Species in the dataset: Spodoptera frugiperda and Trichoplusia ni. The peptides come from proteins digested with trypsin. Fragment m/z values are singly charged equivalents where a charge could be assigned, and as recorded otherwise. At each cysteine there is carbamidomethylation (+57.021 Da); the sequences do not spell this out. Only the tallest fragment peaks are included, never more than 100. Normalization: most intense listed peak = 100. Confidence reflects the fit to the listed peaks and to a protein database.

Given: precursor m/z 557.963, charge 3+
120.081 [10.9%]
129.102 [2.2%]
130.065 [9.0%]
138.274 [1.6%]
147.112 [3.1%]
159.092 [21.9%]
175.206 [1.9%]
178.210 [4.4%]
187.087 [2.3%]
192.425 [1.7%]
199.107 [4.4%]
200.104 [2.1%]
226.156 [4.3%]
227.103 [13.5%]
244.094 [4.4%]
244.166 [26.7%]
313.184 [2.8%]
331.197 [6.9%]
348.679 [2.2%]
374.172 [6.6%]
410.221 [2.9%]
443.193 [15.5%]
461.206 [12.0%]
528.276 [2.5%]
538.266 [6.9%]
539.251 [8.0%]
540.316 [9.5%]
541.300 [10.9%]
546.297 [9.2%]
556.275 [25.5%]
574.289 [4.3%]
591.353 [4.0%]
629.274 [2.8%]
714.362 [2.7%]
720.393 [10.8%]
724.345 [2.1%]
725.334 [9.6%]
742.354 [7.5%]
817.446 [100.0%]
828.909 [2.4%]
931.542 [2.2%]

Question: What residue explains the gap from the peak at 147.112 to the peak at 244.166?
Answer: The residue matching the gap of 97.054 is proline (P), residue mass 97.053.

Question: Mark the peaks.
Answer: y1 +K (147.112) | y2 +P (244.166) | y5 +FSI (591.353) | y6 +E (720.393) | y7 +P (817.446) | b2 +QA (200.104) | b3 +I (313.184) | b5 +NE (556.275) | b6 +W (742.354) | y1-H2O (129.102) | y2-H2O (226.156) | b5-H2O (538.266) | b5-NH3 (539.251) | b6-H2O (724.345) | b6-NH3 (725.334) | a5 (528.276) | a6 (714.362) | PE-CO internal (199.107) | PE internal (227.103) | NE internal (244.094) | PEF internal (374.172) | PEFS internal (461.206) | PEFSI internal (574.289) | imm F (120.081) | imm W (159.092)

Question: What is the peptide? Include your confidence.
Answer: QAINEWLPEFSIPK
Probability correct: 99%